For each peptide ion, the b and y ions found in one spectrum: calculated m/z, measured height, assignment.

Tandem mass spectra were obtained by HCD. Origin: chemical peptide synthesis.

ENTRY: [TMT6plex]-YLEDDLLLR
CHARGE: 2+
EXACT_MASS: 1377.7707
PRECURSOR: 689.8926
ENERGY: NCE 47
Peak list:
peak_mz 175.119 i 100 id y1
peak_mz 288.203 i 12 id y2
peak_mz 393.234 i 29 id b1
peak_mz 401.287 i 5 id y3
peak_mz 506.318 i 11 id b2
peak_mz 514.371 i 34 id y4
peak_mz 629.398 i 12 id y5
peak_mz 635.360 i 7 id b3
peak_mz 744.425 i 3 id y6
peak_mz 750.387 i 11 id b4
peak_mz 865.414 i 46 id b5
peak_mz 873.468 i 1 id y7
peak_mz 978.498 i 5 id b6
peak_mz 986.552 i 2 id y8

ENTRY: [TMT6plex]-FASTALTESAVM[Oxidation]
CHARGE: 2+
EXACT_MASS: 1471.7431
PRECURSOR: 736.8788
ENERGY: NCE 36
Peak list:
peak_mz 166.053 i 100 id y1
peak_mz 265.122 i 56 id y2
peak_mz 336.159 i 4 id y3
peak_mz 377.239 i 11 id b1
peak_mz 423.191 i 2 id y4
peak_mz 448.276 i 9 id b2
peak_mz 535.308 i 10 id b3
peak_mz 636.355 i 24 id b4
peak_mz 707.393 i 85 id b5
peak_mz 820.477 i 68 id b6
peak_mz 921.524 i 20 id b7
peak_mz 1050.567 i 10 id b8
peak_mz 1137.599 i 8 id b9
peak_mz 1208.636 i 4 id b10

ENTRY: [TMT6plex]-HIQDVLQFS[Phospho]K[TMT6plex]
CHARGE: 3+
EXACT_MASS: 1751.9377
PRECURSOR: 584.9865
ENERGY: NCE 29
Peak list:
peak_mz 304.690 i 9 id b3^2
peak_mz 345.675 i 11 id y3^2
peak_mz 362.203 i 100 id b4^2
peak_mz 367.229 i 7 id b1
peak_mz 376.276 i 21 id y1
peak_mz 409.704 i 8 id y4^2
peak_mz 411.737 i 68 id b5^2
peak_mz 466.246 i 6 id y5^2
peak_mz 468.279 i 16 id b6^2
peak_mz 480.313 i 8 id b2
peak_mz 532.309 i 13 id b7^2
peak_mz 543.274 i 17 id y2
peak_mz 605.843 i 2 id b8^2
peak_mz 608.372 i 6 id b3
peak_mz 690.343 i 10 id y3
peak_mz 723.399 i 21 id b4
peak_mz 822.467 i 24 id b5
peak_mz 931.485 i 2 id y5
peak_mz 935.551 i 17 id b6
peak_mz 1063.610 i 6 id b7

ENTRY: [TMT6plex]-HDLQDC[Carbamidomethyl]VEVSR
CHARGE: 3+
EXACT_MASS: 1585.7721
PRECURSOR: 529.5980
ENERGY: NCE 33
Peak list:
peak_mz 175.119 i 15 id y1
peak_mz 184.118 i 6 id b1^2
peak_mz 241.632 i 37 id b2^2
peak_mz 262.151 i 19 id y2
peak_mz 295.169 i 2 id y5^2
peak_mz 298.174 i 24 id b3^2
peak_mz 361.219 i 39 id y3
peak_mz 362.203 i 38 id b4^2
peak_mz 367.229 i 21 id b1
peak_mz 375.184 i 4 id y6^2
peak_mz 419.716 i 57 id b5^2
peak_mz 482.256 i 98 id b2
peak_mz 490.262 i 100 id y4
peak_mz 499.732 i 9 id b6^2
peak_mz 589.330 i 44 id y5
peak_mz 595.340 i 51 id b3
peak_mz 613.787 i 1 id b8^2
peak_mz 723.399 i 9 id b4
peak_mz 749.361 i 24 id y6
peak_mz 838.426 i 13 id b5
peak_mz 864.388 i 30 id y7
peak_mz 992.447 i 5 id y8
peak_mz 998.456 i 2 id b6

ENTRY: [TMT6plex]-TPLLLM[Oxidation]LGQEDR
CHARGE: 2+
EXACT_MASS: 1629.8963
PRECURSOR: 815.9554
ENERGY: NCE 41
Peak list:
peak_mz 175.119 i 77 id y1
peak_mz 290.146 i 31 id y2
peak_mz 331.218 i 100 id b1
peak_mz 419.188 i 5 id y3
peak_mz 428.271 i 2 id b2
peak_mz 541.355 i 38 id b3
peak_mz 547.247 i 4 id y4
peak_mz 604.269 i 17 id y5
peak_mz 654.439 i 47 id b4
peak_mz 717.353 i 21 id y6
peak_mz 767.523 i 25 id b5
peak_mz 864.388 i 2 id y7
peak_mz 977.472 i 1 id y8
peak_mz 1090.556 i 1 id y9
peak_mz 1300.693 i 1 id y11

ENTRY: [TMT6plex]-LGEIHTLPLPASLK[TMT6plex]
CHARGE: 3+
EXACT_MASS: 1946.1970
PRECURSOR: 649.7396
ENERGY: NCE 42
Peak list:
peak_mz 343.254 i 6 id b1
peak_mz 372.744 i 16 id y5^2
peak_mz 376.276 i 51 id y1
peak_mz 390.234 i 86 id b5^2
peak_mz 400.276 i 6 id b2
peak_mz 429.287 i 1 id y6^2
peak_mz 440.758 i 58 id b6^2
peak_mz 489.360 i 23 id y2
peak_mz 497.300 i 6 id b7^2
peak_mz 529.318 i 100 id b3
peak_mz 545.827 i 5 id b8^2
peak_mz 576.392 i 48 id y3
peak_mz 642.402 i 100 id b4
peak_mz 647.429 i 27 id y4
peak_mz 744.482 i 87 id y5
peak_mz 779.461 i 16 id b5
peak_mz 857.566 i 6 id y6
peak_mz 880.509 i 6 id b6
peak_mz 954.619 i 17 id y7
peak_mz 993.593 i 1 id b7

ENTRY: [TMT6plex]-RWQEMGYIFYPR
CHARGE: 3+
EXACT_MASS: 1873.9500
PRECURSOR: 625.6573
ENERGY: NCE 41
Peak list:
peak_mz 175.119 i 48 id y1
peak_mz 193.639 i 11 id b1^2
peak_mz 272.172 i 38 id y2
peak_mz 350.708 i 7 id b3^2
peak_mz 386.271 i 9 id b1
peak_mz 415.230 i 25 id b4^2
peak_mz 435.235 i 23 id y3
peak_mz 480.750 i 12 id b5^2
peak_mz 509.261 i 65 id b6^2
peak_mz 572.351 i 22 id b2
peak_mz 582.303 i 82 id y4
peak_mz 590.792 i 100 id b7^2
peak_mz 647.334 i 37 id b8^2
peak_mz 695.388 i 42 id y5
peak_mz 720.868 i 9 id b9^2
peak_mz 829.452 i 14 id b4
peak_mz 858.451 i 18 id y6
peak_mz 915.472 i 61 id y7
peak_mz 1017.514 i 37 id b6
peak_mz 1046.513 i 29 id y8
peak_mz 1175.555 i 15 id y9
peak_mz 1180.577 i 37 id b7
peak_mz 1293.661 i 6 id b8
peak_mz 1303.614 i 9 id y10
peak_mz 1489.693 i 8 id y11

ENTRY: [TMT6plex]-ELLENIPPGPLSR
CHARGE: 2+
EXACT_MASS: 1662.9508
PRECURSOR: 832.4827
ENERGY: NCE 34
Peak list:
peak_mz 175.119 i 11 id y1
peak_mz 262.151 i 3 id y2
peak_mz 359.213 i 49 id b1
peak_mz 472.288 i 40 id y4
peak_mz 529.309 i 5 id y5
peak_mz 585.381 i 24 id b3
peak_mz 626.362 i 16 id y6
peak_mz 714.424 i 29 id b4
peak_mz 723.415 i 100 id y7
peak_mz 828.466 i 77 id b5
peak_mz 836.499 i 11 id y8
peak_mz 941.551 i 58 id b6
peak_mz 950.542 i 18 id y9
peak_mz 1038.603 i 3 id b7
peak_mz 1079.584 i 16 id y10
peak_mz 1192.677 i 15 id b9
peak_mz 1305.753 i 14 id y12

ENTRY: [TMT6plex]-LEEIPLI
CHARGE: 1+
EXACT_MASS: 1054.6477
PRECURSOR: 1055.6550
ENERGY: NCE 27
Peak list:
peak_mz 342.239 i 3 id y3
peak_mz 343.254 i 4 id b1
peak_mz 472.297 i 7 id b2
peak_mz 601.339 i 39 id b3
peak_mz 714.424 i 100 id b4
peak_mz 811.476 i 4 id b5
peak_mz 924.560 i 9 id b6

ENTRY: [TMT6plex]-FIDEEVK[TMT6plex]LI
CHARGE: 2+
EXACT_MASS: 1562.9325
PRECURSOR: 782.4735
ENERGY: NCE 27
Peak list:
peak_mz 377.239 i 23 id b1
peak_mz 490.323 i 19 id b2
peak_mz 602.444 i 12 id y3
peak_mz 605.350 i 54 id b3
peak_mz 660.384 i 53 id b7^2
peak_mz 701.512 i 14 id y4
peak_mz 716.926 i 100 id b8^2
peak_mz 734.392 i 9 id b4
peak_mz 830.555 i 10 id y5
peak_mz 863.435 i 10 id b5
peak_mz 959.597 i 47 id y6
peak_mz 962.503 i 9 id b6
peak_mz 1074.624 i 16 id y7
peak_mz 1187.708 i 14 id y8

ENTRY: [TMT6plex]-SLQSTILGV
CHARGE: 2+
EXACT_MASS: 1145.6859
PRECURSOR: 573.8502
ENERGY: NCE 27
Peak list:
peak_mz 118.086 i 6 id y1
peak_mz 175.108 i 16 id y2
peak_mz 288.192 i 30 id y3
peak_mz 401.276 i 2 id y4
peak_mz 558.345 i 8 id b3
peak_mz 645.377 i 4 id b4
peak_mz 746.425 i 55 id b5
peak_mz 859.509 i 100 id b6
peak_mz 972.593 i 15 id b7
peak_mz 1029.614 i 6 id b8